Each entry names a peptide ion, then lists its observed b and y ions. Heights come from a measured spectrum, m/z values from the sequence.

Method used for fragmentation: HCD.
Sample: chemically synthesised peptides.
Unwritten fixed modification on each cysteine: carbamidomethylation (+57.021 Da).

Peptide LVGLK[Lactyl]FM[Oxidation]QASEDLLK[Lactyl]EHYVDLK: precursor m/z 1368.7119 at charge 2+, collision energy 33
[147.113,0.35] = y1
[213.160,0.38] = b2
[260.197,0.46] = y2
[270.181,0.81] = b3
[375.224,0.33] = y3
[383.265,0.33] = b4
[474.292,0.30] = y4
[583.381,0.23] = b5
[637.356,0.55] = y5
[730.450,0.23] = b6
[774.414,1.00] = y6
[903.457,0.74] = y7
[1005.544,0.23] = b8
[1103.573,0.73] = y8
[1216.657,0.26] = y9
[1329.741,0.43] = y10
[1444.768,0.52] = y11
[1573.811,0.29] = y12
[1660.843,0.80] = y13
[1731.880,0.51] = y14

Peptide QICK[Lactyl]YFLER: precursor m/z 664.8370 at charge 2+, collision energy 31
[175.119,1.00] = y1
[242.150,0.18] = b2
[304.162,0.10] = y2
[417.246,0.15] = y3
[464.250,0.07] = y6 2+
[564.314,0.27] = y4
[577.781,0.09] = b8 2+
[600.808,0.01] = y8 2+
[727.377,0.26] = y5
[927.493,0.20] = y6
[1200.608,0.02] = y8

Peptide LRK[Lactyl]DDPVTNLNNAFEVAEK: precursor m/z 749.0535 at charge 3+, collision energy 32
[147.113,0.22] = y1
[276.155,0.11] = y2
[347.193,0.33] = y3
[350.685,0.14] = b5 2+
[397.208,0.01] = y7 2+
[399.211,0.33] = b6 2+
[446.261,0.22] = y4
[448.745,0.15] = b7 2+
[454.230,0.01] = y8 2+
[470.309,0.02] = b3
[499.269,0.15] = b8 2+
[556.291,0.02] = b9 2+
[575.304,0.21] = y5
[585.336,0.14] = b4
[612.833,0.19] = b10 2+
[700.362,1.00] = b5
[722.372,0.45] = y6
[762.394,0.10] = b13 2+
[793.409,0.32] = y7
[797.415,0.17] = b6
[835.928,0.02] = b14 2+
[896.484,0.55] = b7
[900.450,0.10] = b15 2+
[907.452,0.31] = y8
[985.503,0.06] = b17 2+
[997.531,0.09] = b8
[1021.495,0.48] = y9
[1111.574,0.23] = b9
[1134.579,0.10] = y10
[1224.658,0.02] = b10
[1248.622,0.10] = y11
[1338.701,0.07] = b11
[1349.670,0.13] = y12

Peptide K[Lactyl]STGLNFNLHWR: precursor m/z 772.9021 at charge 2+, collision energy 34
[175.119,1.00] = y1
[498.257,0.14] = y3
[611.341,0.06] = y4
[872.453,0.05] = y6
[986.495,0.07] = y7
[1156.601,0.08] = y9
[1257.649,0.07] = y10
[1344.681,0.06] = y11

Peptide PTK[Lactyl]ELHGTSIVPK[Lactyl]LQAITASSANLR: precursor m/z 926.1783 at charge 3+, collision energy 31
[175.119,0.37] = y1
[199.108,0.15] = b2
[288.203,0.07] = y2
[399.224,0.06] = b3
[473.283,0.12] = y4
[512.259,0.12] = b9 2+
[528.266,0.12] = b4
[568.801,0.17] = b10 2+
[618.335,0.07] = b11 2+
[647.347,0.37] = y6
[666.862,0.04] = b12 2+
[718.384,0.50] = y7
[722.910,0.02] = y13 2+
[766.920,0.05] = b13 2+
[771.436,0.30] = y14 2+
[778.409,0.17] = b6
[819.432,1.00] = y8
[823.462,0.15] = b14 2+
[835.431,0.03] = b7
[887.491,0.02] = b15 2+
[923.009,0.12] = b16 2+
[932.516,0.50] = y9
[936.479,0.09] = b8
[971.552,0.02] = y18 2+
[979.552,0.03] = b17 2+
[1003.553,0.50] = y10
[1023.511,0.14] = b9
[1131.612,0.47] = y11
[1136.595,0.67] = b10
[1189.656,0.01] = y22 2+
[1235.663,0.87] = b11
[1244.696,0.19] = y12
[1444.812,0.03] = y13
[1532.832,0.03] = b13
[1541.865,0.23] = y14
[1645.916,0.02] = b14